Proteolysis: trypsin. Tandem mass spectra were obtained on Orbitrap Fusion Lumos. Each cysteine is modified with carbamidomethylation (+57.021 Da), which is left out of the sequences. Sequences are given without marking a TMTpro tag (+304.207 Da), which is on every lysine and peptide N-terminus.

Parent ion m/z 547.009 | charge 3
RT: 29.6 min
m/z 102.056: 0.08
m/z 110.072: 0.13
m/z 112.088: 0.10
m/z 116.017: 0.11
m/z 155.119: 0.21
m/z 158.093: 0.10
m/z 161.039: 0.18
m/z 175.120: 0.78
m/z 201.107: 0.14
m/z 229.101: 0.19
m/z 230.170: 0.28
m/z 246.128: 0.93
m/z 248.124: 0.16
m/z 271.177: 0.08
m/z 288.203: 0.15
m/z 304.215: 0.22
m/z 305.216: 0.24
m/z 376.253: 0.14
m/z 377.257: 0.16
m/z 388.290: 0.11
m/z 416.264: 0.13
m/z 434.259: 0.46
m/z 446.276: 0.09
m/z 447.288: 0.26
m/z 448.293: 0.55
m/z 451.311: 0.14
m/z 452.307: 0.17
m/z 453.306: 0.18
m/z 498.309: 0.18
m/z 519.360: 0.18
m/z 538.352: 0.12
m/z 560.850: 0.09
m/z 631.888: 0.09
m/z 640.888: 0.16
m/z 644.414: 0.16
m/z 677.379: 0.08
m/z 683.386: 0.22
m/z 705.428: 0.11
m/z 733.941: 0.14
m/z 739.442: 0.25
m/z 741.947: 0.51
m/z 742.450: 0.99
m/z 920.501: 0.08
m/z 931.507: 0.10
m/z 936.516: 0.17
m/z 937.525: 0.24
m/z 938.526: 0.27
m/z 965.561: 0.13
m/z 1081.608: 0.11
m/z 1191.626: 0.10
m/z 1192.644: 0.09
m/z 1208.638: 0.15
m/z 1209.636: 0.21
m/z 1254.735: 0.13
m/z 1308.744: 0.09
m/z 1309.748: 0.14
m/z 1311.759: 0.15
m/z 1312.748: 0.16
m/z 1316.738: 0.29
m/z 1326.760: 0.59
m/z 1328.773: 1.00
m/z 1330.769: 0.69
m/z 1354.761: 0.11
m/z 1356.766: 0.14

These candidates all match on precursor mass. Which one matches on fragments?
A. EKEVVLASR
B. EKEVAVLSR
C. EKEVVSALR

Result: C, EKEVVSALR. Matched ions (b and y): 5 for A, 4 for B and 7 for C.

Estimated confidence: near certain, 99%
Fragment assignments:
- y(1), 175.120
- b(1), 434.259
- whole tag, 305.216
- b(3) 2+, 498.309
- b(6) 2+, 640.888
- y(6), 644.414
- y(2), 288.203
- y(1)-NH3, 158.093
- imm R-NH3, 112.088
- y(4), 446.276
- b(6)-H2O 2+, 631.888
- y(2)-NH3, 271.177
- imm E, 102.056